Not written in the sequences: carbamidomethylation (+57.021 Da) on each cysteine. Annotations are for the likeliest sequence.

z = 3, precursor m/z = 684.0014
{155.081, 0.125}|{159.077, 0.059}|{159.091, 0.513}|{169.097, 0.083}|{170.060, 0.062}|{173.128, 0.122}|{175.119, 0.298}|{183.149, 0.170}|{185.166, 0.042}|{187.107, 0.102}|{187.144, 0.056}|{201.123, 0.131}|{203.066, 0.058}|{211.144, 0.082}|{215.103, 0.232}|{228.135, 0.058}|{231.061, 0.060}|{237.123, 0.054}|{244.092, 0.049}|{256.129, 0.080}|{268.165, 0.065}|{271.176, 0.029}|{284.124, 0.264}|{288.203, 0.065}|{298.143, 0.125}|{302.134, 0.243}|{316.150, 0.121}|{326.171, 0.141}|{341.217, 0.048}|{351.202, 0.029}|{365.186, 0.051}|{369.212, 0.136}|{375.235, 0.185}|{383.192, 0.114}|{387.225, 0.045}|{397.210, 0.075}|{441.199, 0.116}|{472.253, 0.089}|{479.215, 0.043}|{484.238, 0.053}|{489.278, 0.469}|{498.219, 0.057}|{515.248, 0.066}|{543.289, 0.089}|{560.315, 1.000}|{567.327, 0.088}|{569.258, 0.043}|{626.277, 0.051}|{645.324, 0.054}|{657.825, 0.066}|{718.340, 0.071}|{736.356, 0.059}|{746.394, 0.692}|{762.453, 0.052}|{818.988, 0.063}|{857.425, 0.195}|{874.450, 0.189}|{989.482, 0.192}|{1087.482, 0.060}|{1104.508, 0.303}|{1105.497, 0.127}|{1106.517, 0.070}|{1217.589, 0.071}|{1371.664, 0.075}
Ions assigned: 155.081 -> internal GP; 159.077 -> internal TG; 159.091 -> imm(W); 173.128 -> internal SL-CO; 175.119 -> y1; 183.149 -> internal PL-CO; 187.107 -> a2; 201.123 -> internal SL; 203.066 -> internal DS; 211.144 -> internal PL; 215.103 -> b2; 231.061 -> internal DD; 244.092 -> internal DQ; 256.129 -> internal TGP; 268.165 -> internal GPL; 271.176 -> y2-NH3; 284.124 -> b3-H2O; 288.203 -> y2; 302.134 -> b3; 316.150 -> internal DSL; 326.171 -> internal PLD; 365.186 -> y6-NH3++; 369.212 -> internal TGPL; 375.235 -> y3; 383.192 -> internal GPLD; 397.210 -> b4-H2O; 441.199 -> internal PLDD; 472.253 -> y4-NH3; 479.215 -> internal DSLY; 489.278 -> y4; 543.289 -> y5-NH3; 560.315 -> y5; 569.258 -> internal PLDDQ; 657.825 -> y11++; 718.340 -> b7-H2O; 736.356 -> b7; 746.394 -> y6; 857.425 -> y7-NH3; 874.450 -> y7; 989.482 -> y8; 1087.482 -> y9-NH3; 1104.508 -> y9; 1217.589 -> y10; 1371.664 -> y12
Best hit: VDSLYTGPLDDQWANSIR
Estimated probability: 0.99
Other candidates: none
Modified residues: none
Molecular formula: C90H136N24O31
Monoisotopic mass: 2048.9803 Da
Precursor mass error: +1.0 ppm
Share of listed intensity explained: 85%
Cleavages seen: 14 of 17
Residues whose order the peaks leave open: V1-D2, L4-T6

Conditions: Species sampled: Phaeocystis antarctica. Peptides were produced with trypsin as the protease. Measurements were performed with Q Exactive as the instrument.